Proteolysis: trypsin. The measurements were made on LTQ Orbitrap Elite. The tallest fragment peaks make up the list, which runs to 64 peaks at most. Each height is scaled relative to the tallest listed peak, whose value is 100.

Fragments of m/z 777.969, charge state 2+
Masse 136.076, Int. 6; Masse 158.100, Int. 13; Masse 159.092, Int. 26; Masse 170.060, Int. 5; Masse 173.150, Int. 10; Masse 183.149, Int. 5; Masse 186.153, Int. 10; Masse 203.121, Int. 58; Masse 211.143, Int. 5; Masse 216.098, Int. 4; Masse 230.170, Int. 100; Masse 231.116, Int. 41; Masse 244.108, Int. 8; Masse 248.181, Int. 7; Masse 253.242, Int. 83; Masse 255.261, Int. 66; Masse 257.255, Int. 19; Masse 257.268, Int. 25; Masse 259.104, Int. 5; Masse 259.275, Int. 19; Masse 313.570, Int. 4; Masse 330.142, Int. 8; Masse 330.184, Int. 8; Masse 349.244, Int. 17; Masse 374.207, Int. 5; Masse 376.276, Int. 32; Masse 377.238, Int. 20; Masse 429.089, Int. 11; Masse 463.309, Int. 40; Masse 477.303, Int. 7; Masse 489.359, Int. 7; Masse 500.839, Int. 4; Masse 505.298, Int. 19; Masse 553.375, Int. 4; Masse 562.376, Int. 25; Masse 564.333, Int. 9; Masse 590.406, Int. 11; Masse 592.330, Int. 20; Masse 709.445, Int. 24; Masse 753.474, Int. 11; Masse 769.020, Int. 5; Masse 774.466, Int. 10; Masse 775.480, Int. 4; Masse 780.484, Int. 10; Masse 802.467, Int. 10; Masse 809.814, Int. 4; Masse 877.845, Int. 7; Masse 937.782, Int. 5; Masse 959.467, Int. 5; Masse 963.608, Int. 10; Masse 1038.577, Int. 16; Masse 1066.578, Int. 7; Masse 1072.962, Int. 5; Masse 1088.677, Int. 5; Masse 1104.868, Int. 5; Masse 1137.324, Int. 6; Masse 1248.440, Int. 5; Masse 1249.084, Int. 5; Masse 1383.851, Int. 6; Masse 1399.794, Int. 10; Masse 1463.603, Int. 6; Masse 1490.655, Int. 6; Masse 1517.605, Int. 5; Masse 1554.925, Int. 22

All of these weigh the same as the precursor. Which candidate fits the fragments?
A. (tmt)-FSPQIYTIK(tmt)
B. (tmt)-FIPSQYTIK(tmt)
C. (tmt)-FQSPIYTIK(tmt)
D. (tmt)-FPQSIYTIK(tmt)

Candidate C. How many b and y ions match? 7 for A, 7 for B, 10 for C and 8 for D.

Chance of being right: 99%
Assignments: {"230.170": "cleaved tag", "376.276": "y1", "1554.925": "precursor", "377.238": "b1", "592.330": "b3", "505.298": "b2", "349.244": "a1", "1038.577": "a7", "590.406": "y3", "753.474": "y4", "802.467": "b5", "774.466": "a5", "963.608": "y6", "564.333": "a3", "489.359": "y2", "477.303": "a2", "1066.578": "b7", "136.076": "Imm-Y"}